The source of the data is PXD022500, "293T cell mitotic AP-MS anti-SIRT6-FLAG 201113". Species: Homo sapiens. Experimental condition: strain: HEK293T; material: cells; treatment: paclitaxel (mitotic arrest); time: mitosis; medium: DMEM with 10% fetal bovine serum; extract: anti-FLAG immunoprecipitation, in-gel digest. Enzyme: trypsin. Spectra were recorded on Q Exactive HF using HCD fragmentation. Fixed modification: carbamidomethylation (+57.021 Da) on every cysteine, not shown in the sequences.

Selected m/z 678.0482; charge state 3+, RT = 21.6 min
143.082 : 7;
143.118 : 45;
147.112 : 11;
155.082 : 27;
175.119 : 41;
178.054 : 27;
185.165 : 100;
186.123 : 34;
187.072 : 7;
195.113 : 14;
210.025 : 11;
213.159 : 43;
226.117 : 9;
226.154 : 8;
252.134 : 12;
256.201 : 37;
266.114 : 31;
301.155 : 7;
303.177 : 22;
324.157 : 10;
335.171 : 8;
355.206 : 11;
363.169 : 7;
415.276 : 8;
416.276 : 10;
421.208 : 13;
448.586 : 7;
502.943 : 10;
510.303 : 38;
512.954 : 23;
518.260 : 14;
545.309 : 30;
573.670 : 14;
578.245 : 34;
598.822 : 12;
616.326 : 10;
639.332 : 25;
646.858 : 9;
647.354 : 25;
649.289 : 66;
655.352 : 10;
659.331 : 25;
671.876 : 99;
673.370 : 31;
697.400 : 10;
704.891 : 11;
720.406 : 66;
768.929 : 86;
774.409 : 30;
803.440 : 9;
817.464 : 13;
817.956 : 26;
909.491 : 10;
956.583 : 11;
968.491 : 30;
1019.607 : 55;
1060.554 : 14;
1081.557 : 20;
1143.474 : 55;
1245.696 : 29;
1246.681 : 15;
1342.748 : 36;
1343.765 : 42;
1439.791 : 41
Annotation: 147.112 (y1) | 185.165 (a2) | 213.159 (b2) | 252.134 (internal GPP) | 324.157 (internal PPE) | 355.206 (y3) | 421.208 (internal PPPE) | 510.303 (y10^2) | 518.260 (internal PPPPE) | 671.876 (y13^2) | 697.400 (y7) | 720.406 (y14^2) | 768.929 (y15^2) | 817.464 (y16^2) | 1019.607 (y10) | 1245.696 (y12) | 1342.748 (y13) | 1439.791 (y14)
Peptide call: LVEGPPPPPEPPKTAVAHAK 99%
Formula: C94H150N24O26
Precursor mass error: +3.7 ppm
Explained intensity: 42%
Backbone bonds with an ion: 10 of 19
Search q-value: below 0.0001
Source protein: Large ribosomal subunit protein uL22m (MRPL22, Q9NWU5)
Location: 172-191
Taxon: Homo sapiens
Precursor neutral mass: 2031.123 Da
Order taken from the database: L1-V2, E3-G4, P9-E10, P11-K13, T14-A17, H18-A19